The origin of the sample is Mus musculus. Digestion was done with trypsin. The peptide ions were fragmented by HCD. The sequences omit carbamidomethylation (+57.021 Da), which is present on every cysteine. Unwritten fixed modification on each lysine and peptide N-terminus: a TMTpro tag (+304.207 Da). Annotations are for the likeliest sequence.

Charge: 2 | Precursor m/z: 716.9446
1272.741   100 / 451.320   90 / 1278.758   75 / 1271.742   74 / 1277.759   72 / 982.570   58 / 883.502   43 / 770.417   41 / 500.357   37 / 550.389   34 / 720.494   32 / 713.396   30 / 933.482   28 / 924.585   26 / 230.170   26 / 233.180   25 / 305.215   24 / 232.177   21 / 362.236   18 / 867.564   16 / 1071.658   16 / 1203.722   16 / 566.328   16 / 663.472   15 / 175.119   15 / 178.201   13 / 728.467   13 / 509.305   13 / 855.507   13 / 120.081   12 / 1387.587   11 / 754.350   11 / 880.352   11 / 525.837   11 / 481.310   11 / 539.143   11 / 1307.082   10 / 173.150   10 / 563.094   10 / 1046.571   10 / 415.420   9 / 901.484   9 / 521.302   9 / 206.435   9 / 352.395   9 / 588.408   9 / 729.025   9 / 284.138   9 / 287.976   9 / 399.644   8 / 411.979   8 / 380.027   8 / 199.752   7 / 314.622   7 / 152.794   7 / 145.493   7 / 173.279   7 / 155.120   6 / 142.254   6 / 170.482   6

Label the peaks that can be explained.
* 451.320 = y1 +K
* 550.389 = y2 +V
* 663.472 = y3 +L
* 720.494 = y4 +G
* 867.564 = y5 +F
* 924.585 = y6 +G
* 1071.658 = y7 +F
* 362.236 = b1 +G
* 509.305 = b2 +F
* 566.328 = b3 +G
* 713.396 = b4 +F
* 770.417 = b5 +G
* 883.502 = b6 +L
* 982.570 = b7 +V
* 481.310 = a2
* 855.507 = a6
* 120.081 = imm F
* 305.215 = whole tag

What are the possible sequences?
GFGFGLVK, high

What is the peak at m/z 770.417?
m/z: 770.417 | Ion: b5 | Description: the first 5 residues (GFGFG), charge 1+

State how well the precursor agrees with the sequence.
Using the theoretical m/z of 716.9440, one obtains an error of +0.8 ppm.

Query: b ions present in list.
b1, b2, b3, b4, b5, b6 and b7.

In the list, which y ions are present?
y1, y2, y3, y4, y5, y6 and y7.